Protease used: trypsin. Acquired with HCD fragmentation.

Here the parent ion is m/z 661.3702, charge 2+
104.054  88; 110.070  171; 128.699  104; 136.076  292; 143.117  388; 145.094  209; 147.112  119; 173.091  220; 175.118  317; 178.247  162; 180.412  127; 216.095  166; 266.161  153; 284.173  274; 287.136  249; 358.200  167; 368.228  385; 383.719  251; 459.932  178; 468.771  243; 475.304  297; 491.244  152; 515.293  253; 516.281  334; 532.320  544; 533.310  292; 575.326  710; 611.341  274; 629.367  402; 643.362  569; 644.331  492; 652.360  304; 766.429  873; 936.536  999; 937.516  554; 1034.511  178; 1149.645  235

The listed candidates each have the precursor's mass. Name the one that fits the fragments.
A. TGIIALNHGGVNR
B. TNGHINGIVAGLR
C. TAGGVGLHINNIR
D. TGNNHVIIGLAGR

TAGGVGLHINNIR, choice C. Count of matched b and y ions: 1 for A, 2 for B, 11 for C and 1 for D.

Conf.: 0.99
Assignments: 110.070 (immonium H); 145.094 (a2); 173.091 (b2); 175.118 (y1); 287.136 (b4); 383.719 (y6++); 468.771 (y8++); 516.281 (y4); 575.326 (y11++); 629.367 (y5); 652.360 (p-H2O++); 766.429 (y6); 936.536 (y8); 1149.645 (y11)